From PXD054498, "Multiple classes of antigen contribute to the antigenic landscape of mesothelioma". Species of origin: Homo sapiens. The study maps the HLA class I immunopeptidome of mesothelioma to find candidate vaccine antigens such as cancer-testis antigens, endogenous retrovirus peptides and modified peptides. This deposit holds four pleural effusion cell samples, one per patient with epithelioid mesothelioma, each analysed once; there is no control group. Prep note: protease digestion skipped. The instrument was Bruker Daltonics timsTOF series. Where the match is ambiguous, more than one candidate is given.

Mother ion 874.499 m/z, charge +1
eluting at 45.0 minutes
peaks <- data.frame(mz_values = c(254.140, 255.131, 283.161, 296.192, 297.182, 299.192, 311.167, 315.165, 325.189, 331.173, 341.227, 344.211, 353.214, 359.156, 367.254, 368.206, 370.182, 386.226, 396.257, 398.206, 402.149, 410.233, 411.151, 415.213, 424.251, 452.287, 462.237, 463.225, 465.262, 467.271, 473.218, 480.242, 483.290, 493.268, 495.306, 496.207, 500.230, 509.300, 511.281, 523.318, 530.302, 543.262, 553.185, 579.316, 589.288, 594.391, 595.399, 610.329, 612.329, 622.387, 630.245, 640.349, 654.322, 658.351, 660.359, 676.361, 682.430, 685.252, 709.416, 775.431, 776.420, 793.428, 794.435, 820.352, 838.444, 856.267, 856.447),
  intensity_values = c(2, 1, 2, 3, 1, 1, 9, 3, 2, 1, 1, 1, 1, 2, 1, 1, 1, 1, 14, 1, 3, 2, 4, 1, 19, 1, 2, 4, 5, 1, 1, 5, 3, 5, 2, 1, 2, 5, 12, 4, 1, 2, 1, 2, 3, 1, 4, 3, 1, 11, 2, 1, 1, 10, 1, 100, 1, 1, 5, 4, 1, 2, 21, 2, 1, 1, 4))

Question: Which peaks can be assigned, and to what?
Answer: y7 = 676.361 | internal PVGGL = 424.251 | internal PVGGLS = 511.281 | b7 = 622.387 | y7-H2O = 658.351 | internal PVGG = 311.167 | y5 = 480.242 | b8 = 709.416 | b6 = 509.300 | y8 = 775.431 | b3 = 296.192 | internal GGLS = 315.165 | y5-H2O = 462.237 | y6 = 579.316 | b5 = 452.287 | a7 = 594.391 | internal VPVG = 353.214

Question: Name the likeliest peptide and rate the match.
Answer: VVPVGGLSF
Certainty: 0.99

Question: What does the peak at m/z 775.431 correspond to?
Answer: That's y8 at m/z 775.431, in other words the last 8 residues (VPVGGLSF), charge 1+.

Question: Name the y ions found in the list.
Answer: y5, y6, y7 and y8.

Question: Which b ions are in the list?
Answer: b3, b5, b6, b7 and b8.